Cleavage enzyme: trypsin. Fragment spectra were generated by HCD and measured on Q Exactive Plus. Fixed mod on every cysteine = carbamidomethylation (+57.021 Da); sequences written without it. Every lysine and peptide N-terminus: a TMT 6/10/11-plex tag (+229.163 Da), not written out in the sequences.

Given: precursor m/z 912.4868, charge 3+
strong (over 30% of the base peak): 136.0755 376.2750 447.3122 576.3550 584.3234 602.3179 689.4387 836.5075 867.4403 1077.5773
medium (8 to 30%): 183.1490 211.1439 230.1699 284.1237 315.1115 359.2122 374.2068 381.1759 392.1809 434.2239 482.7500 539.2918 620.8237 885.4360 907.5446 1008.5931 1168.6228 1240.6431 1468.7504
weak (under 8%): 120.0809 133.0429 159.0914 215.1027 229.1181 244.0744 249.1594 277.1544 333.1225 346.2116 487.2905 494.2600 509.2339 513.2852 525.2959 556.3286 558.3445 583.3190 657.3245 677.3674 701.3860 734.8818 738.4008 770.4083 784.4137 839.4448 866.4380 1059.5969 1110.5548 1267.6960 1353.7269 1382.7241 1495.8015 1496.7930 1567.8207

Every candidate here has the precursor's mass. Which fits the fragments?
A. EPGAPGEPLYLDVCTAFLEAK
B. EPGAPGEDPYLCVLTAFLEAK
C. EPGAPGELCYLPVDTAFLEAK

Select A (EPGAPGEPLYLDVCTAFLEAK). Ion types: b and y; matched: 21 for A, 12 for B and 12 for C.

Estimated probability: 0.99
Peak identities:
376.28: y1
447.31: y2
576.36: y3
689.44: y4
836.51: y5
907.54: y6
1008.59: y7
1168.62: y8
1267.70: y9
1382.72: y10
1495.80: y11
359.21: b1
513.29: b3
584.32: b4
738.40: b6
867.44: b7
1077.58: b9
1240.64: b10
1353.73: b11
1468.75: b12
1567.82: b13
558.34: y3-H2O
556.33: a4
839.44: a7
183.15: PL-CO internal
211.14: PL internal
215.10: DV internal
229.12: LD internal
249.16: LY-CO internal
277.15: LY internal
284.12: PGE internal
315.11: CTA-H2O internal
333.12: CTA internal
374.21: PLY internal
381.18: PGEP internal
392.18: YLD internal
487.29: PLYL internal
494.26: PGEPL internal
509.23: PGAPGE internal
602.32: PLYLD internal
657.32: PGEPLY internal
701.39: PLYLDV internal
120.08: imm F
133.04: imm C(cam)
136.08: imm Y
230.17: intact tag
1496.79: y11 isotope